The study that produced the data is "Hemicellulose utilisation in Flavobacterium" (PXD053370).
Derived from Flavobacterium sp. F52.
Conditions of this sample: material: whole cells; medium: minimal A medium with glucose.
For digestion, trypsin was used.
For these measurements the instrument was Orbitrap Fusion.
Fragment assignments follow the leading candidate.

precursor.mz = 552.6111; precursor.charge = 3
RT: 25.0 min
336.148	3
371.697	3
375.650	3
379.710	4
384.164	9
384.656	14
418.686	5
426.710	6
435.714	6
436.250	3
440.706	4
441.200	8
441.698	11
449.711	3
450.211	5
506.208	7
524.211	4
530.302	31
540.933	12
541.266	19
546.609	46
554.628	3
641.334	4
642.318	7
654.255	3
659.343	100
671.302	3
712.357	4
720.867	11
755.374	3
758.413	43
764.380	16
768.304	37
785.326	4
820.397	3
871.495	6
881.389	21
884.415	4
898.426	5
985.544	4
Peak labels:
b6 2+	336.148
y6 2+	379.710
b7-H2O 2+	384.164
b7-NH3 2+	384.656
y7 2+	436.250
b8-H2O 2+	440.706
b8-NH3 2+	441.200
b8 2+	449.711
b5-H2O	506.208
y4	530.302
precursor-H2O 3+	546.609
y5-H2O	641.334
y5-NH3	642.318
b6-NH3	654.255
y5	659.343
y12-NH3 2+	712.357
y12 2+	720.867
y13-H2O 2+	755.374
y6	758.413
y13 2+	764.380
b7-NH3	768.304
b7	785.326
y7	871.495
b8-NH3	881.389
b8	898.426
y8	985.544
Peptide: QSGNHFNIVENQLR (99%)
Modifications: none; Formula: C70H110N24O23; Calculated mass: 1654.8176 Da; Matched intensity: 82%; Precursor neutral mass: 1654.811 Da